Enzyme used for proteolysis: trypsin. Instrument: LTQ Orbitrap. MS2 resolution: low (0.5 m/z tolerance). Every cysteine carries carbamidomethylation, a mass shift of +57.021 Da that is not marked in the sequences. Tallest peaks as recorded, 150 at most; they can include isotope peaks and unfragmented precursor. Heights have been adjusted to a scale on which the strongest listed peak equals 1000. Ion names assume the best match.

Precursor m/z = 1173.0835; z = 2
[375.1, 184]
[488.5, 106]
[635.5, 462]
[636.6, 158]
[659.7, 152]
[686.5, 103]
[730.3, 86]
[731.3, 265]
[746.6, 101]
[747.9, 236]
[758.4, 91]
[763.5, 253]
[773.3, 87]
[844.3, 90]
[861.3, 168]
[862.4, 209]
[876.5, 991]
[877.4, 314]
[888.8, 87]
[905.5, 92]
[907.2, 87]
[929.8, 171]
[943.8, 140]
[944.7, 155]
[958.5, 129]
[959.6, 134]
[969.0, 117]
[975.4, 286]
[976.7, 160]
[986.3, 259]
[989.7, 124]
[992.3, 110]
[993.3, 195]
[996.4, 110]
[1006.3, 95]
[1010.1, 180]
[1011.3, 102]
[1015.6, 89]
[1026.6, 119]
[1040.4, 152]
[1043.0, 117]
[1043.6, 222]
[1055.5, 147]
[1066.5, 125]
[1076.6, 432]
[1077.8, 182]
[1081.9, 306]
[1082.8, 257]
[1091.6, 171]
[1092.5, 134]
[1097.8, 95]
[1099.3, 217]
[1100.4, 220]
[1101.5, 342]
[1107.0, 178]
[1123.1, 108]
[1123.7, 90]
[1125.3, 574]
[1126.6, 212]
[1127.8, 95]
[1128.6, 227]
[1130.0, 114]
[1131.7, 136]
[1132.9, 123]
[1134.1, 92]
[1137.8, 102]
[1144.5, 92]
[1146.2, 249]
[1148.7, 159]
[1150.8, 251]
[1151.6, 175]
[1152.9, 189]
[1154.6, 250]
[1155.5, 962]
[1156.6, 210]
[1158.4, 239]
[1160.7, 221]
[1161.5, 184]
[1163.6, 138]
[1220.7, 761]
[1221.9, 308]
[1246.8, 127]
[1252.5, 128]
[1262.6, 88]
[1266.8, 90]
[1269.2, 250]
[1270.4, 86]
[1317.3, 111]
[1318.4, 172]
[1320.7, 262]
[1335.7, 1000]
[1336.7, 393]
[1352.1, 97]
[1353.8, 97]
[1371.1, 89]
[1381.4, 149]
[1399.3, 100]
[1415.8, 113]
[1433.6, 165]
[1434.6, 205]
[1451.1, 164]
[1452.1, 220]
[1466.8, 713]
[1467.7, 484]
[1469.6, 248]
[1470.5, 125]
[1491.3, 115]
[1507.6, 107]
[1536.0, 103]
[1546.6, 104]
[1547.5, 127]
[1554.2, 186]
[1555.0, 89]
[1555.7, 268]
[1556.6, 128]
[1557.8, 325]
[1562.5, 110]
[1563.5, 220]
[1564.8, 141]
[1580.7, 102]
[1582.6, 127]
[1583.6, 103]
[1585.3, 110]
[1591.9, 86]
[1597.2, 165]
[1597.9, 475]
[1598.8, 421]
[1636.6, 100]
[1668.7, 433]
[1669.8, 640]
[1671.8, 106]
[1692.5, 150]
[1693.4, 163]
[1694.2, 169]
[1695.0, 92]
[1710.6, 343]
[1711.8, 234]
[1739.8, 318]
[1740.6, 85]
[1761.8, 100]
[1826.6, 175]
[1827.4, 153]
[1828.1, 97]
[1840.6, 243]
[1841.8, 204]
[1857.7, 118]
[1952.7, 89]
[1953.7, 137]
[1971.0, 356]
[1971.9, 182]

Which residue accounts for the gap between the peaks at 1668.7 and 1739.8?
The match is alanine (A): gap 71.1, residue mass 71.0.

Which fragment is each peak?
y3 (375.1) | y4 (488.5) | y5 (635.5) | y6 (763.5) | y7 (876.5) | y8 (975.4) | y9 (1076.6) | y10 (1163.6) | y11 (1220.7) | y12 (1335.7) | y13 (1466.8) | y14 (1597.9) | y15 (1668.7) | y16 (1739.8) | b11 (1125.3) | b15 (1469.6) | b16 (1582.6) | b17 (1710.6) | b18 (1857.7) | b19 (1971.0) | y8-NH3 (958.5) | b8-H2O (730.3) | b8-NH3 (731.3) | b9-H2O (861.3) | b9-NH3 (862.4) | b10-H2O (992.3) | b10-NH3 (993.3) | b13-NH3 (1252.5) | y5 isotope (636.6) | y7 isotope (877.4) | y9 isotope (1077.8) | y11 isotope (1221.9) | y12 isotope (1336.7) | y13 isotope (1467.7) | b15 isotope (1470.5) | b16 isotope (1583.6) | y14 isotope (1598.8) | b17 isotope (1711.8) | y16 isotope (1740.6) | b19 isotope (1971.9)

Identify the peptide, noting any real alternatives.
1. FLGNSSAAMMDGSTVLQFLDIK, probability 0.99

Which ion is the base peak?
mz=1335.7; ion=y12; description=the last 12 residues (DGSTVLQFLDIK), charge 1+

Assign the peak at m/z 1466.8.
That peak, m/z 1466.8, is y13: the last 13 residues (MDGSTVLQFLDIK), charge 1+.